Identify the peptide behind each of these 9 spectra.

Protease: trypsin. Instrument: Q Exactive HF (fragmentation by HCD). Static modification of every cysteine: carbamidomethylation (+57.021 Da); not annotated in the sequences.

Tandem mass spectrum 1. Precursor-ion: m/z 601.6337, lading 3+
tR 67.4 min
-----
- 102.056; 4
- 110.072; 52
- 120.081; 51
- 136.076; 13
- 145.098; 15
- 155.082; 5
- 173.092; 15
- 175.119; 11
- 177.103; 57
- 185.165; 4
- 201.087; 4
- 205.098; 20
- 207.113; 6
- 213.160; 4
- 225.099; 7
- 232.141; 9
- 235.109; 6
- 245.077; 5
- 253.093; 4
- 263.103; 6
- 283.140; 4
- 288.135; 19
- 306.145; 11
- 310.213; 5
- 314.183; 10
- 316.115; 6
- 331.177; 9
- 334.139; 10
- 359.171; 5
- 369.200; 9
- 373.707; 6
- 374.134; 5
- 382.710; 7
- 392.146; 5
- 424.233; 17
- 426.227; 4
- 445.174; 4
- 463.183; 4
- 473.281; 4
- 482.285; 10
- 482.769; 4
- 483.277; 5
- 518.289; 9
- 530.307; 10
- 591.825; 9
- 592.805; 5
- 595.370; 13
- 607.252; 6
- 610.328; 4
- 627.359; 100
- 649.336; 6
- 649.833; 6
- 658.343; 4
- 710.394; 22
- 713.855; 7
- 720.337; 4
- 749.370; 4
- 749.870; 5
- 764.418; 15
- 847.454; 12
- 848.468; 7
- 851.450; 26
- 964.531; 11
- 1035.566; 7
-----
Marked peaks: 175.119 -> y(1) +R | 232.141 -> y(2) +G | 473.281 -> y(5) +GAL | 530.307 -> y(6) +G | 627.359 -> y(7) +P | 314.183 -> y(7)²⁺ | 764.418 -> y(8) +H | 382.710 -> y(8)²⁺ | 851.450 -> y(9) +S | 426.227 -> y(9)²⁺ | 964.531 -> y(10) +L | 482.769 -> y(10)²⁺ | 1035.566 -> y(11) +A | 518.289 -> y(11)²⁺ | 591.825 -> y(12)²⁺ +F | 649.336 -> y(13)²⁺ +D | 713.855 -> y(14)²⁺ +E | 749.370 -> y(15)²⁺ +A | 205.098 -> b(2) +GF | 306.145 -> b(3) +T | 610.328 -> y(7)-NH3 | 288.135 -> b(3)-H2O | 359.171 -> b(4)-H2O | 177.103 -> a(2) | 145.098 -> int TA-CO | 155.082 -> int PG | 173.092 -> int TA | 201.087 -> int AE | 225.099 -> int SH | 235.109 -> int DF-CO | 245.077 -> int ED | 263.103 -> int DF | 283.140 -> int PGGA | 316.115 -> int AED | 334.139 -> int DFA | 374.134 -> int EDF-H2O | 392.146 -> int EDF | 463.183 -> int AEDF | 102.056 -> immonium E | 110.072 -> immonium H | 120.081 -> immonium F | 649.833 -> y(13)²⁺ isotope | 749.870 -> y(15)²⁺ isotope
First choice: GFTAEDFALSHPGGALGR, probability 99%

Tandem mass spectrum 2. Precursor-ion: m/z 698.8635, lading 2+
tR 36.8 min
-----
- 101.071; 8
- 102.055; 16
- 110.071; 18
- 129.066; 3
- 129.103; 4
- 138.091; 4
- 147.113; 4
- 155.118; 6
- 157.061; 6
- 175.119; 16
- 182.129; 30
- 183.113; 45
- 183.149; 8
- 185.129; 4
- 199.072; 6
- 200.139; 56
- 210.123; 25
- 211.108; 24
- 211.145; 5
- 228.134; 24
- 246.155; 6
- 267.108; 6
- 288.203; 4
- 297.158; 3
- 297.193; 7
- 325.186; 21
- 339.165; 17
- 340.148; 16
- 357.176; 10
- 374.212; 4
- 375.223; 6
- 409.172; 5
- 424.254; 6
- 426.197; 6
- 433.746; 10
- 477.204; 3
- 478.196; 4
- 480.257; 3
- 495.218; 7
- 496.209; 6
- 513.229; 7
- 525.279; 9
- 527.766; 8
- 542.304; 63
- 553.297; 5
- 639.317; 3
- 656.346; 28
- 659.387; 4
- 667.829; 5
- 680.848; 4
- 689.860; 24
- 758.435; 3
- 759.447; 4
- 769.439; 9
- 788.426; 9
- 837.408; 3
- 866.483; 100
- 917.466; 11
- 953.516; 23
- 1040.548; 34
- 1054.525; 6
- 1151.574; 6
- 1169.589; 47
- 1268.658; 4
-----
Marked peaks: 175.119 -> y(1) +R | 246.155 -> y(2) +A | 374.212 -> y(3) +Q | 542.304 -> y(5) +PA | 656.346 -> y(6) +N | 866.483 -> y(8) +PL | 433.746 -> y(8)²⁺ | 953.516 -> y(9) +S | 1040.548 -> y(10) +S | 1169.589 -> y(11) +E | 1268.658 -> y(12) +V | 228.134 -> b(2) +QV | 357.176 -> b(3) +E | 1151.574 -> b(11) | 525.279 -> y(5)-NH3 | 639.317 -> y(6)-NH3 | 210.123 -> b(2)-H2O | 211.108 -> b(2)-NH3 | 339.165 -> b(3)-H2O | 340.148 -> b(3)-NH3 | 426.197 -> b(4)-H2O | 513.229 -> b(5)-H2O | 837.408 -> b(8)-H2O | 101.071 -> a(1) | 200.139 -> a(2) | 689.860 -> precursor-H2O²⁺ | 183.149 -> int PL-CO | 211.145 -> int PL | 297.158 -> int PAQ | 325.186 -> int PLN | 102.055 -> immonium E
First choice: QVESSPLNPAQAR, probability 99%

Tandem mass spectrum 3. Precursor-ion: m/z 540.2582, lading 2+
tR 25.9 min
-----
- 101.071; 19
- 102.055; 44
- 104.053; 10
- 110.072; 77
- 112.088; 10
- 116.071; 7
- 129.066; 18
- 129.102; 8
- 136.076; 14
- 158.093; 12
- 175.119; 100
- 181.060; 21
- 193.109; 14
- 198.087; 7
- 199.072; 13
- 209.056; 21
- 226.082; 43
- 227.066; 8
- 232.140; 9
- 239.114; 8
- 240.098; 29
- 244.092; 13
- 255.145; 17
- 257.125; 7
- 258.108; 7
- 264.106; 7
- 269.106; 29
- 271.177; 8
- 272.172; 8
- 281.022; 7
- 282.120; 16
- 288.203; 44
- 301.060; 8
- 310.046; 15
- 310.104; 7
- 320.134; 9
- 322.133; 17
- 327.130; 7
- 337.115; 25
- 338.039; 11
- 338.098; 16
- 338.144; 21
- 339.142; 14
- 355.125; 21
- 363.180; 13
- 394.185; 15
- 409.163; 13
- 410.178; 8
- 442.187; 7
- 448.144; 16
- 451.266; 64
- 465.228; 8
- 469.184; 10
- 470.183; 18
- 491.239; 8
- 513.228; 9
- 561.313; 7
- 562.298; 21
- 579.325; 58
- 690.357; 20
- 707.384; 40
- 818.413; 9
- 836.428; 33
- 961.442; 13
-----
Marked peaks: 175.119 -> y(1) +R | 288.203 -> y(2) +I | 451.266 -> y(3) +Y | 579.325 -> y(4) +Q | 707.384 -> y(5) +Q | 836.428 -> y(6) +E | 244.092 -> b(2) +EN | 158.093 -> y(1)-NH3 | 271.177 -> y(2)-NH3 | 561.313 -> y(4)-H2O | 562.298 -> y(4)-NH3 | 690.357 -> y(5)-NH3 | 818.413 -> y(6)-H2O | 226.082 -> b(2)-H2O | 227.066 -> b(2)-NH3 | 355.125 -> b(3)-H2O | 102.055 -> a(1) | 240.098 -> int EQ-H2O | 257.125 -> int QQ | 258.108 -> int EQ | 101.071 -> immonium Q | 112.088 -> immonium R-NH3 | 136.076 -> immonium Y
First choice: ENEQQYIR, probability 99%

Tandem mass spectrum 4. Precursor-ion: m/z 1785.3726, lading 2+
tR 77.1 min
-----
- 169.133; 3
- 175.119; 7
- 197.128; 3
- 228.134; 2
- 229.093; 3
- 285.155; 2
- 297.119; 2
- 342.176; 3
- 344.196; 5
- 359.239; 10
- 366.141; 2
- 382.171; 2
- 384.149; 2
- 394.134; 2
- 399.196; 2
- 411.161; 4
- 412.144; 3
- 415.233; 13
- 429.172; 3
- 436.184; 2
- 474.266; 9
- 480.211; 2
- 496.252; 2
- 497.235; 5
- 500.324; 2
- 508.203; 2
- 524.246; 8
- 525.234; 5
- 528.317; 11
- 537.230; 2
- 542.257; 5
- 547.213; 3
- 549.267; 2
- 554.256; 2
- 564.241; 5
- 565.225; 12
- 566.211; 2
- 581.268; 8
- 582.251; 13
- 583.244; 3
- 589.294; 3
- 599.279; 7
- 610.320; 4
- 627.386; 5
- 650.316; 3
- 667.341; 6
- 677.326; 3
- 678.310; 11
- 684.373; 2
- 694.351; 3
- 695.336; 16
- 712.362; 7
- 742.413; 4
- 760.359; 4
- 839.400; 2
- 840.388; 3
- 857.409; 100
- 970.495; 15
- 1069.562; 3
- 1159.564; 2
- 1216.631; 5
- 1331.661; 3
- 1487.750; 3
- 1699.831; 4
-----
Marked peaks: 175.119 -> y(1) +R | 359.239 -> y(3) +AI | 474.266 -> y(4) +D | 589.294 -> y(5) +D | 760.359 -> y(7) +GN | 857.409 -> y(8) +P | 970.495 -> y(9) +I | 1069.562 -> y(10) +V | 1216.631 -> y(11) +F | 1331.661 -> y(12) +D | 1487.750 -> y(14) +GV | 1699.831 -> y(16) +PD | 429.172 -> b(4) | 542.257 -> b(5) +L | 599.279 -> b(6) +G | 712.362 -> b(7) +I | 839.400 -> y(8)-H2O | 840.388 -> y(8)-NH3 | 297.119 -> b(3)-H2O | 411.161 -> b(4)-H2O | 412.144 -> b(4)-NH3 | 524.246 -> b(5)-H2O | 525.234 -> b(5)-NH3 | 581.268 -> b(6)-H2O | 582.251 -> b(6)-NH3 | 694.351 -> b(7)-H2O | 695.336 -> b(7)-NH3 | 169.133 -> int PV-CO | 197.128 -> int PV | 228.134 -> int NL | 229.093 -> int NN | 285.155 -> int NLG | 342.176 -> int NNL | 344.196 -> int PVF | 384.149 -> int PGND | 399.196 -> int NNLG | 415.233 -> int PVFA | 528.317 -> int PVFAI | 627.386 -> int PVFAIV
First choice: EANNLGIPVFAIVDTNSDPDGVDFVIPGNDDAIR, probability 90%

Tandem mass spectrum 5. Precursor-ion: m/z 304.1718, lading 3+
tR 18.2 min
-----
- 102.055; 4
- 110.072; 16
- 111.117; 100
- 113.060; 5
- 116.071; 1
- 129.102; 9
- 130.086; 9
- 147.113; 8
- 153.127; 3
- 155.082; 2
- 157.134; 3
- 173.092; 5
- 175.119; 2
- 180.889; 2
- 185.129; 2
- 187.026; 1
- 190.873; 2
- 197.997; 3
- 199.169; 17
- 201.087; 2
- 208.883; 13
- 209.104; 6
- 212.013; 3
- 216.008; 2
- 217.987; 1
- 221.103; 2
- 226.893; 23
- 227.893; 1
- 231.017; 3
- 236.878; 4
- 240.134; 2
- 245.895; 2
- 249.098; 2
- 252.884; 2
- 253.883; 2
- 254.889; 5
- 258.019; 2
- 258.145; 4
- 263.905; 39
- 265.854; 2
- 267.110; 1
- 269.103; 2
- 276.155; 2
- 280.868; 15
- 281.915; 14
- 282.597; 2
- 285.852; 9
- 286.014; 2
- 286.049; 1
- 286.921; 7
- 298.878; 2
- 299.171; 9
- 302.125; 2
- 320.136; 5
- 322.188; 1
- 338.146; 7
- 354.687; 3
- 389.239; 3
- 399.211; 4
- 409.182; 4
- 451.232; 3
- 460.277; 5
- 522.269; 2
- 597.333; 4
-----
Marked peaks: 147.113 -> y(1) +K | 276.155 -> y(2) +E | 389.239 -> y(3) +L | 460.277 -> y(4) +A | 597.333 -> y(5) +H | 299.171 -> y(5)²⁺ | 399.211 -> y(7)²⁺ +AE | 185.129 -> b(2) +LA | 451.232 -> b(4) +EH | 522.269 -> b(5) +A | 129.102 -> y(1)-H2O | 130.086 -> y(1)-NH3 | 258.145 -> y(2)-H2O | 354.687 -> y(6)-H2O²⁺ | 157.134 -> a(2) | 102.055 -> immonium E | 110.072 -> immonium H
First choice: LAEHALEK, probability 99%

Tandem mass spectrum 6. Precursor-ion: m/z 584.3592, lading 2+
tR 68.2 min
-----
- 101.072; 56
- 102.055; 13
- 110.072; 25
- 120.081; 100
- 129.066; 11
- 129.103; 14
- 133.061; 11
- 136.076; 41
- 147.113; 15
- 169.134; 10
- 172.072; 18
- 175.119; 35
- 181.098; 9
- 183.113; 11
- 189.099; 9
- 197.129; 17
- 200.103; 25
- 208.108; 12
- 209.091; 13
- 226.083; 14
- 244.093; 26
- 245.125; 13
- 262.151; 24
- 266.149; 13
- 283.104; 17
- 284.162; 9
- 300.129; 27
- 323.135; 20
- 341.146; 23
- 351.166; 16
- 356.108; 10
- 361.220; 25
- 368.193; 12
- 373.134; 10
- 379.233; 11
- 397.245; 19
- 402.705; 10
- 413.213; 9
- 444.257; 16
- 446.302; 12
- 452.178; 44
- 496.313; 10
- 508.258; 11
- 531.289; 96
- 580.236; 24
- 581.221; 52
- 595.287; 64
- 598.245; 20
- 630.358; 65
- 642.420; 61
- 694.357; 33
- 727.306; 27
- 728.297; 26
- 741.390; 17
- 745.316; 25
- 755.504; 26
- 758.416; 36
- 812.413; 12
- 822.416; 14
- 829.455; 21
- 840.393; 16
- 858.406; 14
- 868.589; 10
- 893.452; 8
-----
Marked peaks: 147.113 -> y(1) +K | 446.302 -> y(4) +SLV | 642.420 -> y(6) +PV | 755.504 -> y(7) +L | 868.589 -> y(8) +L | 172.072 -> b(2) +GN | 300.129 -> b(3) +Q | 413.213 -> b(4) +L | 129.103 -> y(1)-H2O | 283.104 -> b(3)-NH3 | 101.072 -> immonium Q
First choice: GNQLLPVSLVK, probability 90%

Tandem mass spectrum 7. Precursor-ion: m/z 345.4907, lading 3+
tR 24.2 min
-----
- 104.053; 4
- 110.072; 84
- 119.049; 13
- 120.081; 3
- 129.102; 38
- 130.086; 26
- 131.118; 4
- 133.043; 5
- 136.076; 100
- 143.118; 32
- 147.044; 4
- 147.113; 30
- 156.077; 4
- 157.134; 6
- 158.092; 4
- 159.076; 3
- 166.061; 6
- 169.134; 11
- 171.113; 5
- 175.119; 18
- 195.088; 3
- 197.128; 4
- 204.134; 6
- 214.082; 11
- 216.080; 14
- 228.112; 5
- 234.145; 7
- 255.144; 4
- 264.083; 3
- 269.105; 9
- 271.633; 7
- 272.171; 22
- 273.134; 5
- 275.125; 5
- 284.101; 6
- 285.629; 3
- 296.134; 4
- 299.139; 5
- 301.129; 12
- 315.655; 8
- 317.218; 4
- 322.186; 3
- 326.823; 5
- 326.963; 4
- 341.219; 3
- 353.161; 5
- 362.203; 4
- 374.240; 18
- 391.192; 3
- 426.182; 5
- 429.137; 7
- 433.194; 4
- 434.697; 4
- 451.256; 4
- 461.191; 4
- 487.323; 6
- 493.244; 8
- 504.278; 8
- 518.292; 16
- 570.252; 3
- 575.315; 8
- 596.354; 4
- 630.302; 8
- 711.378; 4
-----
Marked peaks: 147.113 -> y(1) +K | 234.145 -> y(2) +S | 362.203 -> y(3) +Q | 493.244 -> y(4) +M | 630.302 -> y(5) +H | 315.655 -> y(5)²⁺ | 461.191 -> y(7)²⁺ +CM | 129.102 -> y(1)-H2O | 130.086 -> y(1)-NH3 | 429.137 -> int CMH | 104.053 -> immonium M | 110.072 -> immonium H | 133.043 -> immonium C(cam)
First choice: LCMHMQSK, probability 99%

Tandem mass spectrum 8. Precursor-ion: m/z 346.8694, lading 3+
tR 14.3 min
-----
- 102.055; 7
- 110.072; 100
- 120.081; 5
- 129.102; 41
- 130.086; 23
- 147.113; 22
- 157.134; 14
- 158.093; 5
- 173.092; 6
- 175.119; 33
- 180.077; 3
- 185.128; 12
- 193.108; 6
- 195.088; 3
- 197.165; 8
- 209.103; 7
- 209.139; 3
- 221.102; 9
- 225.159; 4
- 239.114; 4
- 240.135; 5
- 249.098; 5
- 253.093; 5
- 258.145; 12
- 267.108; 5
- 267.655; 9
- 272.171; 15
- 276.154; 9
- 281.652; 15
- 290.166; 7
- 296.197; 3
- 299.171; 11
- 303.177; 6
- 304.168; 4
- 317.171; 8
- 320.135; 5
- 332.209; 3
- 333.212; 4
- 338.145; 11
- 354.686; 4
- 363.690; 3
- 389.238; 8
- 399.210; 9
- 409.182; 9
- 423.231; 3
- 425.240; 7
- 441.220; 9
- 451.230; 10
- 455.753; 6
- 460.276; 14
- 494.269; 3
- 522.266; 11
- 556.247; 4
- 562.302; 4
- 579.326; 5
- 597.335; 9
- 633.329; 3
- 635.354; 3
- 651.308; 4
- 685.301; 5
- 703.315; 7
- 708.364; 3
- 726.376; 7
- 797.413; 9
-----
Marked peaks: 147.113 -> y(1) +K | 276.154 -> y(2) +E | 389.238 -> y(3) +L | 460.276 -> y(4) +A | 597.335 -> y(5) +H | 299.171 -> y(5)²⁺ | 726.376 -> y(6) +E | 363.690 -> y(6)²⁺ | 797.413 -> y(7) +A | 399.210 -> y(7)²⁺ | 455.753 -> y(8)²⁺ +L | 304.168 -> y(8)³⁺ | 579.326 -> b(5) | 290.166 -> b(5)²⁺ | 129.102 -> y(1)-H2O | 130.086 -> y(1)-NH3 | 258.145 -> y(2)-H2O | 708.364 -> y(6)-H2O | 354.686 -> y(6)-H2O²⁺ | 225.159 -> b(2)-NH3 | 296.197 -> b(3)-NH3 | 425.240 -> b(4)-NH3 | 562.302 -> b(5)-NH3 | 281.652 -> b(5)-NH3²⁺ | 633.329 -> b(6)-NH3 | 317.171 -> b(6)-NH3²⁺ | 157.134 -> int LA-CO | 185.128 -> int LA | 209.103 -> int HA | 239.114 -> int EH-CO | 249.098 -> int EH-H2O | 267.108 -> int EH | 320.135 -> int AEH-H2O | 338.145 -> int AEH | 409.182 -> int AEHA | 451.230 -> int LAEH | 102.055 -> immonium E | 110.072 -> immonium H
First choice: KLAEHALEK, probability 99%

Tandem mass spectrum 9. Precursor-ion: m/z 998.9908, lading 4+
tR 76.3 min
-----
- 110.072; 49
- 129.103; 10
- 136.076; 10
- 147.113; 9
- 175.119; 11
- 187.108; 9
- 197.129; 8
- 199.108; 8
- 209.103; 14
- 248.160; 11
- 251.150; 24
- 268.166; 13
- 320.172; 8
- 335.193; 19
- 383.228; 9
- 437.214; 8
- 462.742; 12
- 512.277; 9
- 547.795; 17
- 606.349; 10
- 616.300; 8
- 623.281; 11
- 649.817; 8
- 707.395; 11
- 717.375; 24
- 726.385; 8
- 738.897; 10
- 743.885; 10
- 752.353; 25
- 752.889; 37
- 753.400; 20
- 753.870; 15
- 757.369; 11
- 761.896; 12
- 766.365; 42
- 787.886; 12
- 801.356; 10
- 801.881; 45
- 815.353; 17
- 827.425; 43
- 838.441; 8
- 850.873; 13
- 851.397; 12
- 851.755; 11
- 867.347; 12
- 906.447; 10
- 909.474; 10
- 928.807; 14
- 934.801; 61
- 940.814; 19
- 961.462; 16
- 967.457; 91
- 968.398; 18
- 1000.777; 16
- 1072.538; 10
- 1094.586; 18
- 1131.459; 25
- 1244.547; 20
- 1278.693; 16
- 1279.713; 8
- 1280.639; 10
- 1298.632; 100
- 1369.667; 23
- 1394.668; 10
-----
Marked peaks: 175.119 -> y(1) +R | 437.214 -> y(3) +FD | 623.281 -> y(5) +GE | 867.347 -> y(7) +DE | 968.398 -> y(8) +T | 1131.459 -> y(9) +Y | 1244.547 -> y(10) +I | 851.397 -> y(15)²⁺ | 827.425 -> b(8) | 462.742 -> b(9)²⁺ +P | 512.277 -> b(10)²⁺ +V | 1094.586 -> b(11) +A | 547.795 -> b(11)²⁺ | 1278.693 -> b(13) +IA | 738.897 -> b(15)²⁺ +PT | 268.166 -> int PVA | 383.228 -> int IAPT | 110.072 -> immonium H | 136.076 -> immonium Y
First choice: ALAHFMGVPVAIAPTIASTDAPCSALSVIYTDEGEFDR, probability 90%